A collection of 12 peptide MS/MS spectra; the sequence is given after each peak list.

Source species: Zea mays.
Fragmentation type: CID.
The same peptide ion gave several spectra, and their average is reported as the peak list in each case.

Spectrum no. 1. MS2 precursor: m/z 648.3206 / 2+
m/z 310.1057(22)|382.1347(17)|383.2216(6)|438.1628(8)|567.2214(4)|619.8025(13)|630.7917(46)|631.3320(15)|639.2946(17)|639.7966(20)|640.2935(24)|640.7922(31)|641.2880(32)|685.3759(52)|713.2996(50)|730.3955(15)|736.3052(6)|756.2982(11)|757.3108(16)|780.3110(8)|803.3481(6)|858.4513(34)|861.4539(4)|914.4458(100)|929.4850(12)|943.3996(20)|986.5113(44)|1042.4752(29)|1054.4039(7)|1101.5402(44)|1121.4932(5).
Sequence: GHDGAQVDIIDR
How sure: 0.99
Peak labels:
310.1057,b3
438.1628,b5
619.8025,y11^2
631.3320,y5
639.2946,precursor-H2O^2
639.7966,precursor-NH3^2
640.2935,precursor-NH3^2 13C
640.7922,precursor-NH3^2 13C2
641.2880,precursor-NH3^2 13C3
730.3955,y6
780.3110,b8
858.4513,y7
929.4850,y8
986.5113,y9
1101.5402,y10
1121.4932,b11

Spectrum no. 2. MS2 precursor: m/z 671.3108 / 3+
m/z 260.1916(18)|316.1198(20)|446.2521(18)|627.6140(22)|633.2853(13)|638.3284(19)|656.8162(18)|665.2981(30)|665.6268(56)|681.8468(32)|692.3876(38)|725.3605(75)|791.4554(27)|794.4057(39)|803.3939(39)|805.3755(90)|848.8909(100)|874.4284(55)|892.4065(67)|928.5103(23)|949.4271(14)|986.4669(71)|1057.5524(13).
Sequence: GGNSSC[Carbamidomethyl]SSAFEHVFVGEIK
How sure: 0.99
Peak labels:
260.1916,y2
316.1198,b4
446.2521,y4
633.2853,y17^3
638.3284,y11^2
665.2981,precursor-H2O^3
665.6268,precursor-NH3^3
681.8468,y12^2
692.3876,y6
725.3605,y13^2
791.4554,y7
805.3755,y14^2
848.8909,y15^2
892.4065,y16^2
928.5103,y8
949.4271,y17^2
1057.5524,y9

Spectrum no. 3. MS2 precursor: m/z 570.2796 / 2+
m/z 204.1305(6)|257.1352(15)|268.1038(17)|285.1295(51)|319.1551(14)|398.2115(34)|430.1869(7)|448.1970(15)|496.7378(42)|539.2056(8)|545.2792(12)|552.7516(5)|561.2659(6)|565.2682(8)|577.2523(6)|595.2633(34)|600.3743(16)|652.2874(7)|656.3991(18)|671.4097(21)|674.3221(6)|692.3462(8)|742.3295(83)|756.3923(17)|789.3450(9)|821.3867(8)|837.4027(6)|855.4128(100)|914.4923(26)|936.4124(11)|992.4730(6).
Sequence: FHIFFEDGK
How sure: 0.99
Peak labels:
204.1305,y2
257.1352,a2
285.1295,b2
319.1551,y3
398.2115,b3
430.1869,y4-H2O
448.1970,y4
496.7378,y8^2
539.2056,FFED internal
545.2792,b4
561.2659,precursor-H2O^2
577.2523,y5-H2O
595.2633,y5
692.3462,b5
742.3295,y6
821.3867,b6
837.4027,y7-H2O
855.4128,y7
936.4124,b7
992.4730,y8

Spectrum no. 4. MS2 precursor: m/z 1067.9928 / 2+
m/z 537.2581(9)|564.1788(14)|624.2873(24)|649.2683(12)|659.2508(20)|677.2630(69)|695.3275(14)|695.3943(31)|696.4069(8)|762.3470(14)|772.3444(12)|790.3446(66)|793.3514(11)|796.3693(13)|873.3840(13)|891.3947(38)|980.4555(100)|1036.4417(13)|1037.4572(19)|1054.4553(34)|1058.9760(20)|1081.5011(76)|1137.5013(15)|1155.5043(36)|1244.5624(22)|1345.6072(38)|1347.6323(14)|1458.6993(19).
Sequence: GAGMSC[Carbamidomethyl]IITYTPSTASQDFK
How sure: 0.99
Peak labels:
537.2581,y4
564.1788,b6
624.2873,y5
649.2683,a7
659.2508,b7-H2O
677.2630,b7
695.3275,y6
762.3470,a8
772.3444,b8-H2O
790.3446,b8
796.3693,y7
873.3840,b9-H2O
891.3947,b9
980.4555,y9
1036.4417,b10-H2O
1054.4553,b10
1058.9760,precursor-H2O^2
1081.5011,y10
1137.5013,b11-H2O
1155.5043,b11
1244.5624,y11
1345.6072,y12
1458.6993,y13

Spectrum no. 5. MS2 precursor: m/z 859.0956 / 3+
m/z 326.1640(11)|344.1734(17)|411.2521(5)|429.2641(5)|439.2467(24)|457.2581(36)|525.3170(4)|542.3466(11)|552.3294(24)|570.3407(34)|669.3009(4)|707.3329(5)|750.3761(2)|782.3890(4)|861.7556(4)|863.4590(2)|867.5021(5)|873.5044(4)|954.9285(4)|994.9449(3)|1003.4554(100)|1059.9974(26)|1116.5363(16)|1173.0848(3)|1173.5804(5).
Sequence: ETILLPGC[Carbamidomethyl]DYNHWLIVMEFPK
How sure: 0.90
Peak labels:
326.1640,y5^2
344.1734,b3
429.2641,a4
439.2467,b4-H2O
457.2581,b4
542.3466,a5
552.3294,b5-H2O
570.3407,b5
750.3761,y6
782.3890,y19^3
863.4590,y7
954.9285,y15^2
994.9449,y16-NH3^2
1003.4554,y16^2
1059.9974,y17^2
1116.5363,y18^2
1173.0848,y19^2
1173.5804,y19^2 13C

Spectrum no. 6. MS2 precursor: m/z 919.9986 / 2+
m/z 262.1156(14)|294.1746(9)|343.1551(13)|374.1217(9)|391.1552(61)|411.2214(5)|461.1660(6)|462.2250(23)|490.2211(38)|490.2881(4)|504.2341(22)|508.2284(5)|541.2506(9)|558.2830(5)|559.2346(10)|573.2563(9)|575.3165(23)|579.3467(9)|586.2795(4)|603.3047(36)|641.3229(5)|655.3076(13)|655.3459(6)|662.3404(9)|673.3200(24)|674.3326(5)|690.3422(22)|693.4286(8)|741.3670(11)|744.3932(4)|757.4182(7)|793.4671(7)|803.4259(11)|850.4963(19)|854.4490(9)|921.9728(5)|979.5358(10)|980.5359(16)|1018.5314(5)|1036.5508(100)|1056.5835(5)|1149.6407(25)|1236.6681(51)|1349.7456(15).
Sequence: FNEVLSIGEGTLTIAFK
How sure: 0.99
Peak labels:
262.1156,b2
294.1746,y2
343.1551,NEV internal
374.1217,b3-NH3
391.1552,b3
462.2250,a4
490.2211,b4
575.3165,y11^2
579.3467,y5
586.2795,b5-NH3
603.3047,b5
662.3404,a6
673.3200,b6-NH3
674.3326,b6-NH3 13C
690.3422,b6
793.4671,y7
803.4259,b7
850.4963,y8
979.5358,y9
1018.5314,y10-H2O
1036.5508,y10
1149.6407,y11
1236.6681,y12
1349.7456,y13

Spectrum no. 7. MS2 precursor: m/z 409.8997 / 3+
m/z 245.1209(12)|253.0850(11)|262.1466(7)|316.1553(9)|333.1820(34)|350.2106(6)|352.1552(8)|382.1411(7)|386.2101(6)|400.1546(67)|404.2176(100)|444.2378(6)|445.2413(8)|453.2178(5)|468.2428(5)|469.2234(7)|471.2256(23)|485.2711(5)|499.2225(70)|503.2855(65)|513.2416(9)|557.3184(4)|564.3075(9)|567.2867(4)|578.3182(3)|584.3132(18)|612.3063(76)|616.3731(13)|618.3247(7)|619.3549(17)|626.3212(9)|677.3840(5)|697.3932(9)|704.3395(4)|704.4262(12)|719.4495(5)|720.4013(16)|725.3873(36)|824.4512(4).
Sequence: FDHVLLVAASR
How sure: 0.99
Peak labels:
245.1209,y2-NH3
253.0850,DH internal
262.1466,y2
316.1553,y3-NH3
333.1820,y3
350.2106,HVL internal
352.1552,DHV internal
382.1411,b3-H2O
386.2101,y4-H2O
400.1546,b3
404.2176,y4
471.2256,a4
485.2711,y5-H2O
499.2225,b4
503.2855,y5
584.3132,a5
612.3063,b5
616.3731,y6
697.3932,a6
725.3873,b6
824.4512,b7

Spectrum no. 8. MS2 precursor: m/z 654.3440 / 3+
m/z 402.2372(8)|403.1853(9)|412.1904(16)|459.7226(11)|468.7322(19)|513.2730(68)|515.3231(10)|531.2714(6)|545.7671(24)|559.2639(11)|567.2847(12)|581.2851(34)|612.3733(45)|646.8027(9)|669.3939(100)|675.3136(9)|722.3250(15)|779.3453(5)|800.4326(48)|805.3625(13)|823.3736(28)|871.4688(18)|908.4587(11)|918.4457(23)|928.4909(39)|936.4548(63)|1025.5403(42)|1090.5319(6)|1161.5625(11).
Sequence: GLHNHYTLPGAMGPIQVR
How sure: 0.99
Peak labels:
402.2372,y3
403.1853,b7-H2O^2
412.1904,b7^2
459.7226,b8-H2O^2
468.7322,b8^2
513.2730,y10^2
515.3231,y4
531.2714,a5
545.7671,b10^2
559.2639,b5
581.2851,b11^2
612.3733,y5
646.8027,b12^2
669.3939,y6
675.3136,b13^2
722.3250,b6
800.4326,y7
805.3625,b7-H2O
823.3736,b7
871.4688,y8
908.4587,a8
918.4457,b8-H2O
928.4909,y9
936.4548,b8
1025.5403,y10
1090.5319,b10
1161.5625,b11

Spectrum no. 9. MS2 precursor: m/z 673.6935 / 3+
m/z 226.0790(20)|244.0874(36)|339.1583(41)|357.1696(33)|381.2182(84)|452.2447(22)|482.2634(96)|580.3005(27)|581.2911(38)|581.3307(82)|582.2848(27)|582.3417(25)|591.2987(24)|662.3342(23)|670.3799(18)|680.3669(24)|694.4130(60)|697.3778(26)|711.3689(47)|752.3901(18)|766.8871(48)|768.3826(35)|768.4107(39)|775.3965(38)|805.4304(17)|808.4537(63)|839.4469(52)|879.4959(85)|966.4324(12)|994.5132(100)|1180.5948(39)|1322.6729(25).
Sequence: ENLLQVAAWDANLVTPHK
How sure: 0.99
Peak labels:
226.0790,b2-H2O
244.0874,b2
339.1583,b3-H2O
357.1696,b3
381.2182,y3
452.2447,b4-H2O
482.2634,y4
580.3005,b5-H2O
581.3307,y5
582.2848,y10-NH3^2
582.3417,y5 13C
694.4130,y6
697.3778,b6
711.3689,y13^2
766.8871,y14-NH3^2
768.4107,b7
775.3965,y14^2
808.4537,y7
839.4469,b8
879.4959,y8
994.5132,y9
1180.5948,y10
1322.6729,y12

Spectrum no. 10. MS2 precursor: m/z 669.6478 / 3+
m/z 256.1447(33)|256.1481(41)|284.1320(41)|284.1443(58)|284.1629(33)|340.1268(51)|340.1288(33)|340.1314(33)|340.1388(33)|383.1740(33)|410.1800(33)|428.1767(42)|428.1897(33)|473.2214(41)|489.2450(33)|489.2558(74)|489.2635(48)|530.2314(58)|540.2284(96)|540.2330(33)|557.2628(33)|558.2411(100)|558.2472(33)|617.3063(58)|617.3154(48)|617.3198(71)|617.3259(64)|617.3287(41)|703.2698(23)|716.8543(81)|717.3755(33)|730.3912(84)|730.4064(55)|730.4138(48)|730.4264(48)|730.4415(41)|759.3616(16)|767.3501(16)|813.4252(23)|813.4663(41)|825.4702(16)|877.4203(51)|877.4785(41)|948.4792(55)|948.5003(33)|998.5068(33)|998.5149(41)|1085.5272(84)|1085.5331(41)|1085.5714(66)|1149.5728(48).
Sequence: GAGGNAFPWSNAM[Oxidation]LQWQR
How sure: 0.90
Peak labels:
340.1268,b5-NH3
410.1800,b6-H2O
428.1897,b6
489.2558,y3
557.2628,b7-H2O
558.2411,b7-NH3
617.3154,y4
716.8543,y11^2
730.4064,y5
877.4203,y6
948.4792,y7
998.5149,y8-CH4SO
1149.5728,y9

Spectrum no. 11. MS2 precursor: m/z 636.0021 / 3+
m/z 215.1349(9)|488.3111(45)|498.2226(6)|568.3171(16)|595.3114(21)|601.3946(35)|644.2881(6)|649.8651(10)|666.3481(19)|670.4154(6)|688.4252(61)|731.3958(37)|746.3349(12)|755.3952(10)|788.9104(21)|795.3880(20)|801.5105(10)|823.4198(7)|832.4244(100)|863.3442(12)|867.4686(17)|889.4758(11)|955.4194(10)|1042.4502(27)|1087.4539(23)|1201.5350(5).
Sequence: ELSDYRPEDISLSLLR
How sure: 0.99
Peak labels:
215.1349,a2
488.3111,y4
498.2226,RPED internal
601.3946,y5
644.2881,b11-H2O^2
649.8651,y11^2
670.4154,y6-H2O
688.4252,y6
731.3958,y12^2
746.3349,b6-H2O
788.9104,y13^2
801.5105,y7
823.4198,y14-H2O^2
832.4244,y14^2
1087.4539,b9-H2O

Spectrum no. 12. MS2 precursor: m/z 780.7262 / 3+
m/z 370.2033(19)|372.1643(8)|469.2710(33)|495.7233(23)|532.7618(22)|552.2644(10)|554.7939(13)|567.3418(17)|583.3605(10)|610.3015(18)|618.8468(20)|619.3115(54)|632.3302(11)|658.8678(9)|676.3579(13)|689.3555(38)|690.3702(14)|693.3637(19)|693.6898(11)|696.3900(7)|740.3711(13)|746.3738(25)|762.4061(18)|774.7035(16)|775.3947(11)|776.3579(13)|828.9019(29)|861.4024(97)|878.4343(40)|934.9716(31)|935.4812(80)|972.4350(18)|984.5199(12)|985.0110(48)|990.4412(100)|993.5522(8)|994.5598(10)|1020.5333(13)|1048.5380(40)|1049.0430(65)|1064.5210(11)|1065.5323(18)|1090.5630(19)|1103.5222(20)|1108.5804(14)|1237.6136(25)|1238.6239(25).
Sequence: EDPSLKPILDEIEN[Deamidated]GGPSAMVK
How sure: 0.90
Peak labels:
495.7233,y10^2
552.2644,y11^2
554.7939,b10^2
610.3015,b11-H2O^2
619.3115,b11^2
632.3302,y6
689.3555,y7
690.3702,y7 13C
740.3711,b13^2
746.3738,y8
774.7035,precursor-H2O^3
861.4024,y9
972.4350,y10-H2O
990.4412,y10
993.5522,b9
994.5598,b9 13C
1048.5380,y20^2
1049.0430,y20^2 13C
1090.5630,b10-H2O
1103.5222,y11
1108.5804,b10
1237.6136,b11
1238.6239,b11 13C